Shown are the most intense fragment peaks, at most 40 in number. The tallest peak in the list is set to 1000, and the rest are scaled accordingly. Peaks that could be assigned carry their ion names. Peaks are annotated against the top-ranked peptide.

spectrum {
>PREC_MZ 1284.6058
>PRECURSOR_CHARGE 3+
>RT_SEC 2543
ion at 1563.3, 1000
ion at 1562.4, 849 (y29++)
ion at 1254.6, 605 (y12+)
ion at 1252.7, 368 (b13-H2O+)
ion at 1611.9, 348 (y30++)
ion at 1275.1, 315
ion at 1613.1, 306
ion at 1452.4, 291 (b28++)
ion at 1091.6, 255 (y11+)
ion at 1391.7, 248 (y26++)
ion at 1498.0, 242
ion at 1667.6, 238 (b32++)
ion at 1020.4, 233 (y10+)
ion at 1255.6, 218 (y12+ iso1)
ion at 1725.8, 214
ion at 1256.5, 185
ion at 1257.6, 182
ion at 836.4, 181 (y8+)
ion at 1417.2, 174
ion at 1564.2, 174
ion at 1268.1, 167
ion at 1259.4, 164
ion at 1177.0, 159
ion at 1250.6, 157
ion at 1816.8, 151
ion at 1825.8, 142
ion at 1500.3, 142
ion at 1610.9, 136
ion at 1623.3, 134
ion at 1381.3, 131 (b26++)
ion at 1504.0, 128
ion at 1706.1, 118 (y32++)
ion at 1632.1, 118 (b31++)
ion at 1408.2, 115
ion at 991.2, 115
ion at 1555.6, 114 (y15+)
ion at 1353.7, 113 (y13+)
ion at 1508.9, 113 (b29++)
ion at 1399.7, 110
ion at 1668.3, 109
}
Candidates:
#1 AVAEASTVPDESIHNMPFEVTADSVYAAIM(+15.99)VADSLGK: probable, 90%
Elemental formula: C167H263N41O59S2 | Calculated mass: 3850.8281 Da | Backbone bonds with an ion: 13 of 36 | Measured neutral mass: 3850.796 Da | Order not shown by the fragments: A1-A5, S6-T7, P9-E11, S12-A22, D23-S24, M30-V31, D33-K37

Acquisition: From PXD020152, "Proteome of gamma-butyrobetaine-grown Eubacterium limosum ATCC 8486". Organism: Eubacterium limosum. Sample conditions: strain: ATCC 8486; genome: CP019962.1; material: cells; treatment: gamma-butyrobetaine as growth substrate; dose: 50 mM; medium: defined anaerobic low salt medium. Proteins were subjected to digestion with trypsin. Mass spectrometer used: Orbitrap Fusion. Expect fragment mass errors of up to 0.5 m/z.